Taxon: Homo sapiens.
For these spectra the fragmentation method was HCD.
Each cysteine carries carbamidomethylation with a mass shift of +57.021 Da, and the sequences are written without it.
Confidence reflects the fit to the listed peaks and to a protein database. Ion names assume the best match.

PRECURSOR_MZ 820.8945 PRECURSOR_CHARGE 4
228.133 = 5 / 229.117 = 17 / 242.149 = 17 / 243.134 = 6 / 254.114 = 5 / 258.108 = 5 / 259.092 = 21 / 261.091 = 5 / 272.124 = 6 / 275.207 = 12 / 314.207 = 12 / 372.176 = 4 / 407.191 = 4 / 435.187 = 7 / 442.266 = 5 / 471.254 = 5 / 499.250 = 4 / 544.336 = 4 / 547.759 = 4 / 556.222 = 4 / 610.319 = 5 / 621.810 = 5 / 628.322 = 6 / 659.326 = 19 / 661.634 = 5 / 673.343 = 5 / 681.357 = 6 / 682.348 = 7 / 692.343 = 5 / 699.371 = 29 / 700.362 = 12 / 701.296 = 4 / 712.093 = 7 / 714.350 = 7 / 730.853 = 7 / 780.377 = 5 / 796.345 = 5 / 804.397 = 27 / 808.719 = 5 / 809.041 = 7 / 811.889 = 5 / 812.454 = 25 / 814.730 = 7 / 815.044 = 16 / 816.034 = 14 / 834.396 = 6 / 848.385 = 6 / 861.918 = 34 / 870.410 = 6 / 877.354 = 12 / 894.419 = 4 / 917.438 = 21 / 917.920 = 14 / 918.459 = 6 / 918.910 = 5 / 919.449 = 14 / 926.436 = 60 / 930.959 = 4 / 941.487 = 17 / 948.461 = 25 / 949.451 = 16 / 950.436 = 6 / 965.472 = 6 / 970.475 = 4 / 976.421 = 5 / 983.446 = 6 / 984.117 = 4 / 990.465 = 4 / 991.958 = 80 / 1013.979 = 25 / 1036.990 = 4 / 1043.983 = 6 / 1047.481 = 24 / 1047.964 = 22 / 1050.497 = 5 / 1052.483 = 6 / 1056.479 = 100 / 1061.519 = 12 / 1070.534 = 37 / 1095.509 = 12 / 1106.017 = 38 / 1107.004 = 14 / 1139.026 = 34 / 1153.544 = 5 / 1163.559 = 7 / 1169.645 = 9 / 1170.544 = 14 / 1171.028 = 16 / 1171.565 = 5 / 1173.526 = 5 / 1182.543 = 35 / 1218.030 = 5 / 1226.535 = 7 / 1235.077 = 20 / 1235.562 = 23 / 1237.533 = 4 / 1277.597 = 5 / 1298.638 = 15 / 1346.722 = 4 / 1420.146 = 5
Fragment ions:
m/z 275.207: y2 +KK
m/z 673.343: y11^2+
m/z 730.853: y12^2+ +D
m/z 804.397: y13^2+ +F
m/z 861.918: y14^2+ +D
m/z 926.436: y15^2+ +E
m/z 991.958: y16^2+ +M
m/z 661.634: y16^3+
m/z 1056.479: y17^2+ +E
m/z 1106.017: y18^2+ +V
m/z 1170.544: y19^2+ +E
m/z 1420.146: y24^2+
m/z 314.207: b3 +SLL
m/z 442.266: b4 +Q
m/z 628.322: b6 +DA
m/z 699.371: b7 +A
m/z 812.454: b8 +I
m/z 941.487: b9 +E
m/z 1070.534: b10 +E
m/z 1298.638: b12 +VE
m/z 917.438: y15-18^2+
m/z 917.920: y15-17^2+
m/z 983.446: y16-17^2+
m/z 1047.481: y17-18^2+
m/z 1047.964: y17-17^2+
m/z 1226.535: y20-17^2+
m/z 610.319: b6-18
m/z 681.357: b7-18
m/z 682.348: b7-17
m/z 228.133: internal NI
m/z 229.117: internal EV
m/z 242.149: internal LQ
m/z 243.134: internal IE
m/z 258.108: internal EQ
m/z 259.092: internal EE
m/z 261.091: internal EM
m/z 372.176: internal IEE
Candidates:
1. SLLQDAAIEEVEMEDFDANIEEQKEEKK [0.99]
PTMs: none | Theoretical neutral mass: 3279.5340 Da | Mass error: +4.5 ppm | Source protein: YLP motif-containing protein 1 (YLPM1, P49750) | Residues: 2001-2028 | Taxon: Homo sapiens | Neutral mass: 3279.549 Da | Order not fixed by the main ion series: S1-L3, D5-A6, A18-E26